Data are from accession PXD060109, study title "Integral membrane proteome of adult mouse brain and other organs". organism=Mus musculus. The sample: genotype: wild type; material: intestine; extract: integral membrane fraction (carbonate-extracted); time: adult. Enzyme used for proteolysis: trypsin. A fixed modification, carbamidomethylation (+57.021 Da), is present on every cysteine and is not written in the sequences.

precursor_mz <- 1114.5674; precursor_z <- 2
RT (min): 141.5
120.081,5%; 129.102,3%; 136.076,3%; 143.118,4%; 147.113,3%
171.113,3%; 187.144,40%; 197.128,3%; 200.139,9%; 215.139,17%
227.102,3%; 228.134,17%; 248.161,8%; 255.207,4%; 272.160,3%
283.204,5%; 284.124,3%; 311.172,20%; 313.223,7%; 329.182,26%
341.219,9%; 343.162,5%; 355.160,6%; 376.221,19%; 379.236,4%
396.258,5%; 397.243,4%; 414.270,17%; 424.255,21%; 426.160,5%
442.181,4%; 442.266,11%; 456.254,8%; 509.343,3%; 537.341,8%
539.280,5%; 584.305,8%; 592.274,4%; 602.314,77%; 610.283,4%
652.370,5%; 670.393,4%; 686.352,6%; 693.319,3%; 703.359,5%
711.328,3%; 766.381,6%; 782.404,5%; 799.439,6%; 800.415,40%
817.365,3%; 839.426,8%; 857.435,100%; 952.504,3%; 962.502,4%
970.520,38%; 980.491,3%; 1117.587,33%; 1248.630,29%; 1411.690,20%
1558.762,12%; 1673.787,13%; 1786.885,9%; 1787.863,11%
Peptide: TIGGILDFYMFLGPTPEGATK [confident]
Modified residues: none; Theoretical neutral mass: 2227.1235 Da; Mass error: -1.5 ppm; Cleavages seen: 17 of 20; Protein match: Sucrase-isomaltase, intestinal (Sis, F8VQM5); Location: 1178-1198; Species: Mus musculus; Observed mass: 2227.120 Da; Residues whose order the peaks leave open: T1-I2, P16-E17, G18-A19
Ions assigned:
120.081,5% "F immonium"; 129.102,3% "y1-H2O+"; 136.076,3% "Y immonium"; 143.118,4% "IG-CO internal"; 147.113,3% "y1+"
171.113,3% "IG internal"; 187.144,40% "a2+"; 197.128,3% "b2-H2O+"; 200.139,9% "unknown"; 215.139,17% "b2+"
227.102,3% "PE internal"; 228.134,17% "IGG internal"; 248.161,8% "y2+"; 255.207,4% "unknown"; 272.160,3% "b3+"
283.204,5% "unknown"; 284.124,3% "PEG internal"; 311.172,20% "b4-H2O+"; 313.223,7% "unknown"; 329.182,26% "b4+"
341.219,9% "IGGI internal"; 343.162,5% "unknown"; 355.160,6% "PEGA internal"; 376.221,19% "y4+"; 379.236,4% "unknown"
396.258,5% "unknown"; 397.243,4% "unknown"; 414.270,17% "a5+"; 424.255,21% "b5-H2O+"; 426.160,5% "unknown"
442.181,4% "FYM internal"; 442.266,11% "b5+"; 456.254,8% "unknown"; 509.343,3% "unknown"; 537.341,8% "b6-H2O+"
539.280,5% "unknown"; 584.305,8% "y6-H2O+"; 592.274,4% "unknown"; 602.314,77% "y6+"; 610.283,4% "unknown"
652.370,5% "b7-H2O+"; 670.393,4% "unknown"; 686.352,6% "unknown"; 693.319,3% "unknown"; 703.359,5% "y7+"
711.328,3% "unknown"; 766.381,6% "unknown"; 782.404,5% "y8-H2O+"; 799.439,6% "b8-H2O+"; 800.415,40% "y8+"
817.365,3% "unknown"; 839.426,8% "y9-H2O+"; 857.435,100% "y9+"; 952.504,3% "y10-H2O+"; 962.502,4% "b9-H2O+"
970.520,38% "y10+"; 980.491,3% "unknown"; 1117.587,33% "y11+"; 1248.630,29% "y12+"; 1411.690,20% "y13+"
1558.762,12% "y14+"; 1673.787,13% "y15+"; 1786.885,9% "y16+"; 1787.863,11% "unknown"